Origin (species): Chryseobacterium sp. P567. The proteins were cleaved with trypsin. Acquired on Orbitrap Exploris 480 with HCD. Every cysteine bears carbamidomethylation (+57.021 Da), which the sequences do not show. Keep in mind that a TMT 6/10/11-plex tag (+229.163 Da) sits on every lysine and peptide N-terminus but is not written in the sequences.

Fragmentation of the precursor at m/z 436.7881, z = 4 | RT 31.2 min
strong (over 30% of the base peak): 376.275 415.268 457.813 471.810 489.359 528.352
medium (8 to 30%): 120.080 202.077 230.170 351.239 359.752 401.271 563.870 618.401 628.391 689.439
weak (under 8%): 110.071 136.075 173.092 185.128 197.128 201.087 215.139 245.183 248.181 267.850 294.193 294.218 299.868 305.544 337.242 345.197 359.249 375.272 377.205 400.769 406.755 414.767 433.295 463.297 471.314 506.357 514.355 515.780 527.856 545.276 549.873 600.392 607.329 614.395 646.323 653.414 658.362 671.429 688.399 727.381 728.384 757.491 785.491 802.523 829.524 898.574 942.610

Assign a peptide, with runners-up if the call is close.
KNQIIAEIK
Match confidence: 95%
Lower-ranked matches: KNQLIAEIK [5%]
Mass alone cannot separate the I and L versions.

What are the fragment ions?
173.092 [int(AE-CO)] | 185.128 [int(IA)] | 201.087 [int(AE)] | 230.170 [intact tag] | 245.183 [y2²⁺] | 294.218 [b1²⁺] | 351.239 [b2²⁺] | 359.249 [y1-NH3] | 376.275 [y1] | 406.755 [b3-NH3²⁺] | 415.268 [b3²⁺] | 463.297 [b4-NH3²⁺] | 471.810 [b4²⁺] | 489.359 [y2] | 528.352 [b5²⁺] | 563.870 [b6²⁺] | 600.392 [y3-H2O] | 618.401 [y3] | 628.391 [b7²⁺] | 671.429 [y4-H2O] | 689.439 [y4] | 785.491 [y5-NH3] | 802.523 [y5] | 829.524 [b3] | 898.574 [y6-NH3] | 942.610 [b4]